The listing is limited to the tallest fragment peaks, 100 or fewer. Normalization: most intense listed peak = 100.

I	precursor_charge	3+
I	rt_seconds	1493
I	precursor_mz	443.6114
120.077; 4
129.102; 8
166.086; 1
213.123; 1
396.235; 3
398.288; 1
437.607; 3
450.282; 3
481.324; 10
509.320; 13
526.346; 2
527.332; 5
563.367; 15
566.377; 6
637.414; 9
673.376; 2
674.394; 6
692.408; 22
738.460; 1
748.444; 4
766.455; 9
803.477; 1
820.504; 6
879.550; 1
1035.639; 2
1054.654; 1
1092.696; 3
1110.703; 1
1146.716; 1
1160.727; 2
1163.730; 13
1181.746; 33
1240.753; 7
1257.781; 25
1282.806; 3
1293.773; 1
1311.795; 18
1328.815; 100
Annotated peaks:
166.086: y1
450.282: y3
563.367: y4
692.408: y5
820.504: y6
1160.727: y9
1257.781: y10
396.235: b4
509.320: b5
637.414: b6
766.455: b7
1035.639: b9
1163.730: b10
674.394: y5-H2O
803.477: y6-NH3
1240.753: y10-NH3
748.444: b7-H2O
1146.716: b10-NH3
481.324: a5
738.460: a7
437.607: precursor-H2O^3
1328.815: precursor
398.288: int. IRK
527.332: int. KEIR
566.377: int. PRALK
Likeliest peptide: APRALKEIRKF
Reliability: 99%
PTMs: none
Molecular formula: C61H105N19O14
Calculated monoisotopic mass: 1327.8088 Da
Share of listed intensity explained: 77%
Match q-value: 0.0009
Taxon: Homo sapiens
Order not shown by the fragments: R3-A4

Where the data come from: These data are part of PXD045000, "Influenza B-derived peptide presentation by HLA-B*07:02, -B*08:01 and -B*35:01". Sample source (organism): Homo sapiens. The sample: strain: C1R.B*07:02; material: B-lymphoblastoid cells; genotype: transfected with HLA-B*07:02; treatment: uninfected; extract: HLA class I peptides immunopurified with W6/32 antibody; fraction: pool 6. The peptides went into the measurement without being digested by a protease. The peptides were measured on Q Exactive.